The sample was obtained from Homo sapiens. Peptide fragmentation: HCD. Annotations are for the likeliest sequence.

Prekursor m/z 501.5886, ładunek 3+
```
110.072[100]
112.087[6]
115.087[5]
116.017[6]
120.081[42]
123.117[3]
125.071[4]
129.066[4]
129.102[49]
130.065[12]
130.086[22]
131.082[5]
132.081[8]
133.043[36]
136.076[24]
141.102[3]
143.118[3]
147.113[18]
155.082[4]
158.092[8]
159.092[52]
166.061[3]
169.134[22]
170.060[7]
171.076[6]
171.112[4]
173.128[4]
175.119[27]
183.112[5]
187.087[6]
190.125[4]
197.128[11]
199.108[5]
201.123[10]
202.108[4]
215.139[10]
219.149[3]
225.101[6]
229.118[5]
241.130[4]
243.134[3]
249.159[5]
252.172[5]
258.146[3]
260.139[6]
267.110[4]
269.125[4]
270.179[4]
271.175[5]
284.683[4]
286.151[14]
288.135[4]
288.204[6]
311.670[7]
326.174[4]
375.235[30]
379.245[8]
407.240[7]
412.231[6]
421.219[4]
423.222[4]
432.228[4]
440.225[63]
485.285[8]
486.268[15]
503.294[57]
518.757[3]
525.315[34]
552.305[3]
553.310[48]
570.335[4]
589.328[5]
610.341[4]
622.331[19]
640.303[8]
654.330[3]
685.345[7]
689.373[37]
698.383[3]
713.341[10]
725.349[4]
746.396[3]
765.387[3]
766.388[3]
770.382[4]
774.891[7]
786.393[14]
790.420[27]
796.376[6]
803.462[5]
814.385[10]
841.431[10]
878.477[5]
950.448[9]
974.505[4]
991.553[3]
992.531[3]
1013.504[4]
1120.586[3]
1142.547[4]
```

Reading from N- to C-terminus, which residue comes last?
The residue is arginine (R).

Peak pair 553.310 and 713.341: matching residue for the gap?
Gap 160.031: cysteine (C) with carbamidomethylation, residue mass 160.031.

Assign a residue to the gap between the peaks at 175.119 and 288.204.
The gap equals 113.085 and corresponds to leucine or isoleucine (L/I), which has a residue mass of 113.084.

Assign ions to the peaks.
112.09 (immonium R-NH3) | 133.04 (immonium C(cam)) | 158.09 (y1-NH3) | 159.09 (immonium W) | 175.12 (y1) | 269.13 (b2-NH3) | 271.18 (y2-NH3) | 286.15 (b2) | 288.20 (y2) | 375.24 (y3) | 412.23 (a4) | 440.23 (b4) | 485.29 (y4-H2O) | 486.27 (y4-NH3) | 503.29 (y4) | 525.32 (a5) | 553.31 (b5) | 685.35 (a6) | 689.37 (y5) | 713.34 (b6) | 786.39 (a7) | 790.42 (y6) | 796.38 (b7-H2O) | 814.39 (b7) | 950.45 (y7)

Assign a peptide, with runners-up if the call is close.
REPGLC(+57.02)TWQSLR
Confidence in the match: 0.99

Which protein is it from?
Metalloproteinase inhibitor 1 (TIMP1, P01033), residues 192 to 203.

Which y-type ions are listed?
y1, y2, y3, y4, y5, y6 and y7.

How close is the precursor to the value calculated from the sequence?
Expected m/z 501.5893; deviation -1.3 ppm.

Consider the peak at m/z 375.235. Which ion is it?
The peak at m/z 375.235 is the ion y3, which here means the last 3 residues (SLR), charge 1+.